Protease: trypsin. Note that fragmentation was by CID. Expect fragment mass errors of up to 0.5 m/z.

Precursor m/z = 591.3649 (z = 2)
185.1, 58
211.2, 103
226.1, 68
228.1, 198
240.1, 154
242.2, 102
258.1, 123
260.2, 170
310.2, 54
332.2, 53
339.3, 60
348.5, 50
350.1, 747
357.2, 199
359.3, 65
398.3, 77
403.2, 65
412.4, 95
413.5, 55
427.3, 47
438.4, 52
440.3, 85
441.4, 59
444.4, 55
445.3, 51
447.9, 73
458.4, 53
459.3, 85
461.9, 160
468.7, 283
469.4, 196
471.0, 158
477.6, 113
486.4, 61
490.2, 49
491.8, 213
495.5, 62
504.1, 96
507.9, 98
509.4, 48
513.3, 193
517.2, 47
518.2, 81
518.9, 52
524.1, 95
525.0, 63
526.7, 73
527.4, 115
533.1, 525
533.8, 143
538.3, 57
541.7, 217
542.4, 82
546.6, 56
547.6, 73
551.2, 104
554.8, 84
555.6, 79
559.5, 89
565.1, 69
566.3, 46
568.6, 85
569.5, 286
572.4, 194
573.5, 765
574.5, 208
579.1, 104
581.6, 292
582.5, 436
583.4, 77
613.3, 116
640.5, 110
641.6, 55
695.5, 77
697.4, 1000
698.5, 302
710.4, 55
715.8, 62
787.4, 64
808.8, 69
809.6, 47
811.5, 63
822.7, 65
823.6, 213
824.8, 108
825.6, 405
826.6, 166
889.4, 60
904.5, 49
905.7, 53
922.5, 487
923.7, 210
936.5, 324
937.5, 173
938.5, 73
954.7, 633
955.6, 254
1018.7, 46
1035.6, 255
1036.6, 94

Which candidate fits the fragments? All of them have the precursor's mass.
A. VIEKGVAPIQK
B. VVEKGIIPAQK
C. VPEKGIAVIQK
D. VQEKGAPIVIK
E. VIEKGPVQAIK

Choice D (VQEKGAPIVIK).

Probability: 0.99
Ions assigned: {"b2-NH3": 211.2, "b2": 228.1, "y2-H2O": 242.2, "y2": 260.2, "b3-H2O": 339.3, "b3": 357.2, "y3": 359.3, "b5": 542.4, "y5": 569.5, "precursor-H2O 2+": 582.5, "b6": 613.3, "y6": 640.5, "y6 isotope": 641.6, "y7": 697.4, "y7 isotope": 698.5, "b7": 710.4, "b8": 823.6, "b8 isotope": 824.8, "y8": 825.6, "y8 isotope": 826.6, "b9-H2O": 904.5, "b9": 922.5, "b9 isotope": 923.7, "y9": 954.7, "y9 isotope": 955.6, "b10-NH3": 1018.7, "b10": 1035.6, "b10 isotope": 1036.6}